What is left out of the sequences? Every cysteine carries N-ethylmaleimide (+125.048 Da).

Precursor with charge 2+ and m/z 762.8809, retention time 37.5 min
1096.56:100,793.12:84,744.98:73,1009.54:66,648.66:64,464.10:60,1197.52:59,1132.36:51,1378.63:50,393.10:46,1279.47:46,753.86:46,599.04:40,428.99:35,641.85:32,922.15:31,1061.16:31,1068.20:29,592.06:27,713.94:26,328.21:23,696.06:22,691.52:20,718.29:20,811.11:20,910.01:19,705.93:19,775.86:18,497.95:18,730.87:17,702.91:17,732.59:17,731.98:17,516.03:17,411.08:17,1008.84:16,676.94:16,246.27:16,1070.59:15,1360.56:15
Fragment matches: 246.27 = y2 +VK, 393.10 = y3 +F, 464.10 = y4 +A, 592.06 = y5 +Q, 793.12 = y7 +SN, 922.15 = y8 +E, 1009.54 = y9 +S, 1096.56 = y10 +S, 1197.52 = y11 +T, 599.04 = y11^2, 648.66 = y12^2 +V, 328.21 = b3 +LDV, 428.99 = b4 +T, 516.03 = b5 +S, 1061.16 = b10, 1132.36 = b11 +A, 1279.47 = b12 +F, 1378.63 = b13 +V, 411.08 = b4-H2O, 497.95 = b5-H2O, 1360.56 = b13-H2O, 753.86 = parent-H2O^2
ID: LDVTSSESNQAFVK
ID confidence: very strong
Not ruled out: none close
Elemental formula: C65H105N17O25 | Error: +0.3 ppm | Matched intensity: 69% | Bond coverage: 11 of 13 | Residues the ladder does not order: L1-D2, S8-N9

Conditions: The proteins were cleaved with trypsin. Instrument used: Orbitrap Fusion Lumos. Fragmentation used: CID. Fragments were measured at unit resolution, so match them within 0.5 m/z.